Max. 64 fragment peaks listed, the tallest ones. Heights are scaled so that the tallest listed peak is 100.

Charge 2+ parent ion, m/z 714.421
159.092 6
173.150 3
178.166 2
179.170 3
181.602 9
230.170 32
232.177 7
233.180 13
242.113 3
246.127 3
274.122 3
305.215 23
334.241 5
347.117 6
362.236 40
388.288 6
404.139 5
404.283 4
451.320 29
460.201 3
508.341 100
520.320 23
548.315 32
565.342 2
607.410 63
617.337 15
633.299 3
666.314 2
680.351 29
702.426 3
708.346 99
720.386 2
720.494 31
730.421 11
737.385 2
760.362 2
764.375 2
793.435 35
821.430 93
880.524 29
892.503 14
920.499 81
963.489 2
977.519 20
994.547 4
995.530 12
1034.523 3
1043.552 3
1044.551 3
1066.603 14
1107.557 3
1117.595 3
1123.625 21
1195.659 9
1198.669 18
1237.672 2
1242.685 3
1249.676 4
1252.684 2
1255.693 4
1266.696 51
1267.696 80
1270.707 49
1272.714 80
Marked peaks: 451.320 [y1 +K[TMTpro]]; 508.341 [y2 +G]; 607.410 [y3 +V]; 720.494 [y4 +I]; 880.524 [y5 +C[Carbamidomethyl]]; 1066.603 [y6 +W]; 362.236 [b1 +[TMTpro]-G]; 548.315 [b2 +W]; 708.346 [b3 +C[Carbamidomethyl]]; 821.430 [b4 +I]; 920.499 [b5 +V]; 977.519 [b6 +G]; 334.241 [a1]; 520.320 [a2]; 680.351 [a3]; 793.435 [a4]; 892.503 [a5]; 246.127 [C[Carbamidomethyl]I-CO internal]; 274.122 [C[Carbamidomethyl]I internal]; 347.117 [WC[Carbamidomethyl] internal]; 460.201 [WC[Carbamidomethyl]I internal]; 159.092 [imm W]; 305.215 [intact tag]
Candidate: [TMTpro]-GWC[Carbamidomethyl]IVGK[TMTpro] [almost certain, 98%]
Chemical formula: C53[13C]14H108N12[15N]4O15S | Theoretical neutral mass: 1426.8252 Da | Explained intensity: 62% | Cleavages seen: 6 of 6 | Source protein: E3 ubiquitin ligase Rnf121 (Rnf121, Q8R1Z9) | Species: Mus musculus | Precursor neutral mass: 1426.827 Da | Residues whose order the peaks leave open: none

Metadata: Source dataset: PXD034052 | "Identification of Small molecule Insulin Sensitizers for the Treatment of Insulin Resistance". organism=Mus musculus. Sample details: multiplex: pooled TMTpro-16plex channels of mixed experimental conditions. Proteolysis was carried out with trypsin. Fragment spectra were generated by HCD and measured on Orbitrap Eclipse.